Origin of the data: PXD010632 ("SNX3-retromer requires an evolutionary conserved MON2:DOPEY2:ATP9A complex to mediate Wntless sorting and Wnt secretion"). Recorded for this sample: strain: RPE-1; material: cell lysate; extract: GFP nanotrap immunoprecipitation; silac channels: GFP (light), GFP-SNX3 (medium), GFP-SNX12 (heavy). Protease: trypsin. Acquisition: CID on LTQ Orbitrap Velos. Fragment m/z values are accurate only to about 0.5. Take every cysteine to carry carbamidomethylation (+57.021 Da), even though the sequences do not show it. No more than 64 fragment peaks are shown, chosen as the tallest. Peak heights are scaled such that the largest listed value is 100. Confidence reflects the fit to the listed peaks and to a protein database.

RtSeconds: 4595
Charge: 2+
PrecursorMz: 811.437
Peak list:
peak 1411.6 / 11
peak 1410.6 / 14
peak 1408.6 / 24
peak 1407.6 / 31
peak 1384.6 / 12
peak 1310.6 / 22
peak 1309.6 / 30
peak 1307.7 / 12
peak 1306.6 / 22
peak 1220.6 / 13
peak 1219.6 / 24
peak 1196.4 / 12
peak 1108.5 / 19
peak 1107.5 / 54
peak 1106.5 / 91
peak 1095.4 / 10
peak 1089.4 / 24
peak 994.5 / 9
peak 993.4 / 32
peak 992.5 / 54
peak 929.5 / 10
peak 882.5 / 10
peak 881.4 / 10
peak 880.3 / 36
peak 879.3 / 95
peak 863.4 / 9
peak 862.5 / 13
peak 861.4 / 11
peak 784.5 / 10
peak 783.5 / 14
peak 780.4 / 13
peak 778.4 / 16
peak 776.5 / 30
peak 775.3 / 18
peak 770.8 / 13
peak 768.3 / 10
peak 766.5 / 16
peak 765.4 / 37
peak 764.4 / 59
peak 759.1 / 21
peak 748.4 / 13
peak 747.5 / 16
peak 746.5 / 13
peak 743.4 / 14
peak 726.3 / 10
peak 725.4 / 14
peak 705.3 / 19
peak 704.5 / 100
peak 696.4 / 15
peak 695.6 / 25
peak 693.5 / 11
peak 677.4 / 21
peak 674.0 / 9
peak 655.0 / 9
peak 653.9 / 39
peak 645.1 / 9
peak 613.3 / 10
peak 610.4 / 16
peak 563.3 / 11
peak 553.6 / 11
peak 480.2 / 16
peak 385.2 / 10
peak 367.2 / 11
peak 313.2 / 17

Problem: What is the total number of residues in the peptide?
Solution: A total of 15 residues.

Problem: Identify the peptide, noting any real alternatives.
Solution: TITSLNLDSNHITGK[+8.0142], very high

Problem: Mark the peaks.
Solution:
| m/z | ion |
|---|---|
| 313.2 | y3 |
| 385.2 | b4-H2O |
| 563.3 | y5 |
| 610.4 | y11++ |
| 613.3 | b6-NH3 |
| 653.9 | y12++ |
| 677.4 | y6 |
| 704.5 | y13++ |
| 725.4 | b7-H2O |
| 743.4 | b7 |
| 764.4 | y7 |
| 765.4 | y7 13C |
| 861.4 | y8-H2O |
| 879.3 | y8 |
| 880.3 | y8 13C |
| 992.5 | y9 |
| 993.4 | y9 13C |
| 1089.4 | y10-NH3 |
| 1106.5 | y10 |
| 1107.5 | y10 13C |
| 1196.4 | b11 |
| 1219.6 | y11 |
| 1220.6 | y11 13C |
| 1306.6 | y12 |
| 1307.7 | y12 13C |
| 1309.6 | b12 |
| 1310.6 | b12 13C |
| 1407.6 | y13 |
| 1408.6 | y13 13C |
| 1410.6 | b13 |
| 1411.6 | b13 13C |

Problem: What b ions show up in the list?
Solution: b7, b11, b12 and b13.

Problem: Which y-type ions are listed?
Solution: y3, y5, y6, y7, y8, y9, y10, y11, y12 and y13.

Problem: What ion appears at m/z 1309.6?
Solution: Ion b12 is the peak at m/z 1309.6: the first 12 residues (TITSLNLDSNHI), charge 1+.